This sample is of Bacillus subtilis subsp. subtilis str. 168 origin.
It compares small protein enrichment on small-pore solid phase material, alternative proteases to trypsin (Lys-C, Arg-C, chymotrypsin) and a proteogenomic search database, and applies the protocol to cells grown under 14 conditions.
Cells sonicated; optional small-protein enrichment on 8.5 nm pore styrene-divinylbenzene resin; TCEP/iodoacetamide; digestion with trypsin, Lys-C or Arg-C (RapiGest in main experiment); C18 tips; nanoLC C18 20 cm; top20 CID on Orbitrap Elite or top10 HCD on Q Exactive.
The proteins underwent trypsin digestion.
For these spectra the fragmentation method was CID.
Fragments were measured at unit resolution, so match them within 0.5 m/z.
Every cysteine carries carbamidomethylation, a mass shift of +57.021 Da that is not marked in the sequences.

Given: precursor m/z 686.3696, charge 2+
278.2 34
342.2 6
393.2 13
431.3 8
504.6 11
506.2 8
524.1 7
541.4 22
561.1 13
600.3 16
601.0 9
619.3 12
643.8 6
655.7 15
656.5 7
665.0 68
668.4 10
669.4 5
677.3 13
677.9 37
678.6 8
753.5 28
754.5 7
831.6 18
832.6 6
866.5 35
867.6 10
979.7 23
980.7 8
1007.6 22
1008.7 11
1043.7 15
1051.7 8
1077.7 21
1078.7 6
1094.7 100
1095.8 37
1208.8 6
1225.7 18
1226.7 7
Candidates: {"[Carbamyl]-ERPDLVLLDMK": "85%"}
Elemental formula: C59H102N16O19S | Calculated monoisotopic mass: 1370.7228 Da | Protein match: Sporulation initiation phosphotransferase F (spo0F, P06628) | Organism: Bacillus subtilis | Stretches of unproven order: P3-D4, L5-V6
Labelled peaks: 278.2 [y2], 393.2 [y3], 506.2 [y4], 524.1 [b4-NH3], 541.4 [b4], 600.3 [y10^2+], 619.3 [y5], 677.3 [prec-H2O^2+], 753.5 [b6], 754.5 [b6 13C], 831.6 [y7], 832.6 [y7 13C], 866.5 [b7], 867.6 [b7 13C], 979.7 [b8], 980.7 [b8 13C], 1043.7 [y9], 1077.7 [b9-NH3], 1078.7 [b9-NH3 13C], 1094.7 [b9], 1095.8 [b9 13C], 1208.8 [b10-NH3], 1225.7 [b10], 1226.7 [b10 13C]